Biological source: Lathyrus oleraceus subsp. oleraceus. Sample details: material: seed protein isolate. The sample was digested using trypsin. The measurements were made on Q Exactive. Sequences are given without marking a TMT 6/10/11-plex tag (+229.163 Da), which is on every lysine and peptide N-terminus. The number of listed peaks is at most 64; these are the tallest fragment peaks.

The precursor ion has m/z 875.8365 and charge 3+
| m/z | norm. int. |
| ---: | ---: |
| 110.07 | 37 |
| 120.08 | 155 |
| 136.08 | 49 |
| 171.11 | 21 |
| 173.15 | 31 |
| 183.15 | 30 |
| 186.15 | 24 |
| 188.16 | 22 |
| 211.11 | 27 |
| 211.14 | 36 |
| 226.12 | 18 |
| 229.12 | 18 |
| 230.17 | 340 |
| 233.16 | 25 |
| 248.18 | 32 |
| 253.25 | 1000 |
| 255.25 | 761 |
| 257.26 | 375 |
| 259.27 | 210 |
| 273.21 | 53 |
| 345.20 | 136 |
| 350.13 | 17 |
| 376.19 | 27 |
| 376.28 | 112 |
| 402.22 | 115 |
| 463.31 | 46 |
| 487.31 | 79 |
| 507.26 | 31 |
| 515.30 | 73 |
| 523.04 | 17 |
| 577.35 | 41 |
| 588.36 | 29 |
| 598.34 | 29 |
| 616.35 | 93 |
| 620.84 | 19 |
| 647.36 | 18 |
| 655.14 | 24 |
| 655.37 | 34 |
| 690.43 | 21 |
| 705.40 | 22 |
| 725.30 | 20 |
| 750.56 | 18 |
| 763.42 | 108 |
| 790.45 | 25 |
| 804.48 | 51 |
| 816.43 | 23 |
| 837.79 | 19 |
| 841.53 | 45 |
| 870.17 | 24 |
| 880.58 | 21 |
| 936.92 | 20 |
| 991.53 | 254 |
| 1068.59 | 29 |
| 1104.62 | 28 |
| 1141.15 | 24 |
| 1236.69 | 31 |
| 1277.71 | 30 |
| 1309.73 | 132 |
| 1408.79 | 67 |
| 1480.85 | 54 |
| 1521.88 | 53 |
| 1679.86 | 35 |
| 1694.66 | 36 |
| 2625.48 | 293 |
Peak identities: y1 = 376.28; y2 = 463.31; y3 = 577.35; y4 = 690.43; y5 = 804.48; y7 = 1068.59; y9 = 1309.73; y9++ = 655.37; y10 = 1408.79; y11 = 1521.88; y18++ = 1141.15; b1 = 345.20; b2 = 402.22; b3 = 515.30; b4 = 616.35; b5 = 763.42; b7 = 991.53; b8 = 1104.62; b4-H2O = 598.34; a3 = 487.31; a4 = 588.36; precursor-NH3+++ = 870.17; precursor = 2625.48; int. FLD = 376.19; imm(F) = 120.08; tag ion = 230.17
Candidate peptides:
1. DGLTFLDLIVIQIENLNSK and a sodium ion in place of a proton (+21.982 Da), position not fixed by the fragments (0.90)
Observed mass: 2624.488 Da